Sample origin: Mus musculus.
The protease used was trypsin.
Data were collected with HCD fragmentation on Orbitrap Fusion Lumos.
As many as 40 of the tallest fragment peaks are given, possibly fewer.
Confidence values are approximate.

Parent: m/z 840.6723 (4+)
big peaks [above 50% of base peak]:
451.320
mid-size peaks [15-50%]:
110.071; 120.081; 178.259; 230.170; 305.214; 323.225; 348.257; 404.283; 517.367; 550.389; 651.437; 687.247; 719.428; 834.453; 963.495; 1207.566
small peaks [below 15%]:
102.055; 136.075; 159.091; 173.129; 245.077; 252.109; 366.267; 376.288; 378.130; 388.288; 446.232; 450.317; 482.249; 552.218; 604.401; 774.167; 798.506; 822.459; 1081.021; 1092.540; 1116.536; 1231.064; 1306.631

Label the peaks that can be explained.
451.320 is y1, 550.389 is y2, 651.437 is y3, 798.506 is y4, 404.283 is b1, 517.367 is b2, 604.401 is b3, 719.428 is b4, 834.453 is b5, 963.495 is b6, 1092.540 is b7, 1207.566 is b8, 1306.631 is b9, 1081.021 is b16^2, 1116.536 is b17^2, 1231.064 is b19^2, 376.288 is a1, 245.077 is int DE, 252.109 is int HN, 378.130 is int DFD, 102.055 is imm(E), 110.071 is imm(H), 120.081 is imm(F), 305.214 is cleaved tag

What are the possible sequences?
(tmtpro)-VLSDDEEDVDFDIIHNANDTFTVK(tmtpro)
Posterior probability: 0.99

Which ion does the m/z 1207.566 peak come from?
The ion at m/z 1207.566 is b8, corresponding to the first 8 residues (VLSDDEED), charge 1+.

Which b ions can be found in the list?
b1, b2, b3, b4, b5, b6, b7, b8, b9, b16, b17 and b19.

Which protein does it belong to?
Filamin-B (Flnb, Q80X90), residues 787 to 810.